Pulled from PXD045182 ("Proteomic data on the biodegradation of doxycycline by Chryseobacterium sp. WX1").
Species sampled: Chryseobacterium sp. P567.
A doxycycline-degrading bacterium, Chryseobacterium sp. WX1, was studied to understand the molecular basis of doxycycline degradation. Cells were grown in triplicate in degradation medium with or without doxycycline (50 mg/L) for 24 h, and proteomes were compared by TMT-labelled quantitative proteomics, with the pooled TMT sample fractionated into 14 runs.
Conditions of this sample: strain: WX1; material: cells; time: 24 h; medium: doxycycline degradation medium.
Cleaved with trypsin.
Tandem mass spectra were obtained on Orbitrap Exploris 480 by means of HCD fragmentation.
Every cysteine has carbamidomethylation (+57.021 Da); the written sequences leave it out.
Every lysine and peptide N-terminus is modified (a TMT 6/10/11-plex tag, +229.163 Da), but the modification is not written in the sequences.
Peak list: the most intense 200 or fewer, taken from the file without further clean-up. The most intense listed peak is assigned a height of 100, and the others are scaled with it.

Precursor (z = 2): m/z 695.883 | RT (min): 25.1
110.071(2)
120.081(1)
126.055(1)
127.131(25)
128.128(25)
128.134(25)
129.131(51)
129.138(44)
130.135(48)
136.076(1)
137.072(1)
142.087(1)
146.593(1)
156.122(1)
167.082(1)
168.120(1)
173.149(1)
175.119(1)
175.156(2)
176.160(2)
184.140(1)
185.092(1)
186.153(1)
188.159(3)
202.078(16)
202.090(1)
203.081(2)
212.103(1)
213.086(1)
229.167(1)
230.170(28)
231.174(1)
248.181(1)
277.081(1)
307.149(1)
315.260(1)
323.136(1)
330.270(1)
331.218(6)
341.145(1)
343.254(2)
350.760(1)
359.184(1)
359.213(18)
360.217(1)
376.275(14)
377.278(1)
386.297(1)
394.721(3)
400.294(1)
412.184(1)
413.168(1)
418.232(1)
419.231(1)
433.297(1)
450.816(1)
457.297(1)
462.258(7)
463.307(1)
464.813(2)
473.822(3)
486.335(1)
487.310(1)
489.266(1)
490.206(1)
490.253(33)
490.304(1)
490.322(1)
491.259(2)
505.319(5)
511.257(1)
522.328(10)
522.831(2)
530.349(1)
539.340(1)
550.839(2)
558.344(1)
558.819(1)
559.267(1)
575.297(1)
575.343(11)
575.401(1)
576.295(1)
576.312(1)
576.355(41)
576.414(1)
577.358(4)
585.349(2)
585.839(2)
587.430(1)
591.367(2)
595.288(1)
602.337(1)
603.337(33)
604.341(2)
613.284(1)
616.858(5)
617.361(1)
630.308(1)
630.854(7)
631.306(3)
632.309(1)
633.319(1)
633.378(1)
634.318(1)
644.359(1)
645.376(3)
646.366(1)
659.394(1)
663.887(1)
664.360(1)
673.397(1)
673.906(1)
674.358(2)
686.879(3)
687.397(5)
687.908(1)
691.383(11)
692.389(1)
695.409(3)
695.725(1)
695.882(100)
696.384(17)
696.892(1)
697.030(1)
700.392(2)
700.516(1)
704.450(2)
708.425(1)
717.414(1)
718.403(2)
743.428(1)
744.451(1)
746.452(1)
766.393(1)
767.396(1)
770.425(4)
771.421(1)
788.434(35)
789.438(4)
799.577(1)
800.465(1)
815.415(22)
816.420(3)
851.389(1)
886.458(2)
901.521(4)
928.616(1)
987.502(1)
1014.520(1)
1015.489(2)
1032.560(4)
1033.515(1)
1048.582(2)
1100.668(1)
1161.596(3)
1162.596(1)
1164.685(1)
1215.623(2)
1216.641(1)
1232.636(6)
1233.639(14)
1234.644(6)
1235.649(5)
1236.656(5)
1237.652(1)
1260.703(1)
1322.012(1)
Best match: EMLPN[+0.9840]AEK
Conf.: almost certain, 99%
Other contenders: none close
Modified residues: deamidation on N5 | Calculated monoisotopic mass: 1389.7579 Da | Explained intensity: 77% | Observed mass: 1389.751 Da | Residues whose order the peaks leave open: none
Ion assignments:
ion	m/z
tag reporter	127.131
tag reporter	128.128
tag reporter	128.134
tag reporter	129.131
tag reporter	129.138
tag reporter	130.135
PN[+0.9840]-CO internal	185.092
PN[+0.9840] internal	213.086
intact tag	230.170
intact tag M+1	231.174
a1	331.218
b1	359.213
b1 M+1	360.217
y1	376.275
y1 M+1	377.278
y5++	394.721
PN[+0.9840]AE internal	413.168
a2	462.258
y2-H2O	487.310
b2	490.253
b2 M+1	491.259
y2	505.319
y3-H2O	558.344
a3	575.343
y3	576.355
y3 M+1	577.358
b3	603.337
b3 M+1	604.341
y4-NH3	674.358
p-H2O++	686.879
y4	691.383
y4 M+1	692.389
p++	695.882
p++ M+1	696.384
p++ M+2	696.892
b4	700.392
y5-H2O	770.425
y5-H2O M+1	771.421
y5	788.434
y5 M+1	789.438
b5	815.415
b5 M+1	816.420
b6	886.458
y6	901.521
a7	987.502
b7	1015.489
y7	1032.560